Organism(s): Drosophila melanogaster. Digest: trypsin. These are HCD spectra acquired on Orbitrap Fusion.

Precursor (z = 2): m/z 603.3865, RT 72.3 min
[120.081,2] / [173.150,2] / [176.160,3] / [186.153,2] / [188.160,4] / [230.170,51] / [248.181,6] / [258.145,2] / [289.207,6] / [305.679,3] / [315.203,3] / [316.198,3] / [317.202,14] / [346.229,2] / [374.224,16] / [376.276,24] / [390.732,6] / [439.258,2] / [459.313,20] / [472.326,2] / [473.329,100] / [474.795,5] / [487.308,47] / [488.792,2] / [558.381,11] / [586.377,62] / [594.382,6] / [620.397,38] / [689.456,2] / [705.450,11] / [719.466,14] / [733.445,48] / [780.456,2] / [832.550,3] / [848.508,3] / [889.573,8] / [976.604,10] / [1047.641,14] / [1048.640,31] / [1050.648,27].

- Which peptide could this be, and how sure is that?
  1. (+229.16)-SGLVFPK(+229.16), probability 99%

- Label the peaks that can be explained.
  y(1)	376.276
y(2)	473.329
y(3)	620.397
y(4)	719.466
y(5)	832.550
y(6)	889.573
b(1)	317.202
b(2)	374.224
b(3)	487.308
b(4)	586.377
b(5)	733.445
a(1)	289.207
a(2)	346.229
a(3)	459.313
a(4)	558.381
a(5)	705.450
parent-H2O++	594.382
F immonium	120.081
intact tag	230.170

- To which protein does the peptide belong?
  RE13646p (PNKP, Q8MZ20), residues 180 to 186.